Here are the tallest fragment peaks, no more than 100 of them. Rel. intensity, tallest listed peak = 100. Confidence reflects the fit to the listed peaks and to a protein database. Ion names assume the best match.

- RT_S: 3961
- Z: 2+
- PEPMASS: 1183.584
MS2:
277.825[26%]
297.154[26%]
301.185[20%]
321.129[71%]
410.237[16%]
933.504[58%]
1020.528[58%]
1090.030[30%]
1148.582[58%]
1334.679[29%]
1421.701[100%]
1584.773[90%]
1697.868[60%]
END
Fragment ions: 301.19 = y3 +GPK, 933.50 = y9, 1020.53 = y10 +S, 1148.58 = y11 +Q, 1334.68 = y12 +W, 1421.70 = y13 +S, 1584.77 = y14 +Y, 1697.87 = y15 +L, 297.15 = int. PAQ, 410.24 = int. PAQL
Likeliest peptide: TSPSPAQLYSWQSPTLSFSGPK (fairly high, 90%)
Chemical formula: C108H160N26O34 | Matched intensity: 80% | Bond coverage: 8 of 21 | Protein match: BEM1-interacting protein 2 (BOI2, P39969) | Location: 465-486 | Species: Saccharomyces cerevisiae

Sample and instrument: The sample originates from Saccharomyces cerevisiae. Recorded for this sample: strain: BY4741; material: cells; genotype: NAT3-protein A tagged; treatment: bait Nat3p (NatB); extract: IgG affinity purification of translating ribosomes (sel-TRAP). The proteins had been digested by trypsin. These are HCD spectra acquired on Q Exactive.